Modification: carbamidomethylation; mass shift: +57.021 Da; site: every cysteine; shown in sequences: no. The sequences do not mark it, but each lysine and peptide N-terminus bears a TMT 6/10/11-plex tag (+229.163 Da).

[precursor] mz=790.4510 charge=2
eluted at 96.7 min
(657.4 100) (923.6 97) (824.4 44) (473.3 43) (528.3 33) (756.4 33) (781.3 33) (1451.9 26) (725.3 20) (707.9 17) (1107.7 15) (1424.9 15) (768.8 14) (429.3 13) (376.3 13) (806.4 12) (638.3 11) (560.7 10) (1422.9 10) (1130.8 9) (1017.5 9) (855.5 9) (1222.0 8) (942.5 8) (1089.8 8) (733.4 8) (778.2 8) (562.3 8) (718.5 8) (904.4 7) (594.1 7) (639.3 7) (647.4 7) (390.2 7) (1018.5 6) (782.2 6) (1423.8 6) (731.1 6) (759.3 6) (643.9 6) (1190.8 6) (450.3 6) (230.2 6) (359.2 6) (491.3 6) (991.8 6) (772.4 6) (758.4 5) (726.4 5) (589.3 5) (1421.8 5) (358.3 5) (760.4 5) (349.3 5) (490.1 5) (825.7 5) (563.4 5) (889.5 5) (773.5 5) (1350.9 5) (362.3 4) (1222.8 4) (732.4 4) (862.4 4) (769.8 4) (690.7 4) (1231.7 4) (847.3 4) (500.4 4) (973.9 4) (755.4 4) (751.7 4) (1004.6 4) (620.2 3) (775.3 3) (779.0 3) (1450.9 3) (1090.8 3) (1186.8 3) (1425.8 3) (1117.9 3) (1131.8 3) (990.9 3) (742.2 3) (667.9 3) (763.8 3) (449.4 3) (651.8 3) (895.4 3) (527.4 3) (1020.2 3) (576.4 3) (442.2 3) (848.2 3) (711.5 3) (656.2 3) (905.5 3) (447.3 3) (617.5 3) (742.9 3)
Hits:
1. CTFSVVPSPK - 99%
Mods: only the fixed ones
Mass error: +1.8 ppm
Intensity explained: 51%
Backbone bonds with an ion: 8 of 9
Observed mass: 1578.887 Da
Specificity: one end was not made by the enzyme
Order not shown by the fragments: P7-S8
Explained peaks: y1-H2O 358.3, a1 362.3, y1 376.3, b1 390.2, y2 473.3, b2 491.3, b3-H2O 620.2, b3 638.3, y4 657.4, b4 725.3, b4 13C 726.4, y5 756.4, p-H2O(2+) 781.3, b5-H2O 806.4, b5 824.4, y6 855.5, b6 923.6, y7 942.5, y8 1089.8, y8 13C 1090.8, b8 1107.7, y9 1190.8

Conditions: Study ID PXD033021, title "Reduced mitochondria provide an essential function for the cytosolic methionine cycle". The sample comes from Paratrimastix pyriformis. The sample: material: cells; tmt channels: differential centrifugation subcellular fractions (LOPIT). Digestion of the proteins employed trypsin. Recorded with CID fragmentation (instrument: Orbitrap Fusion). Low-resolution MS/MS; allow 0.5 m/z on fragment masses.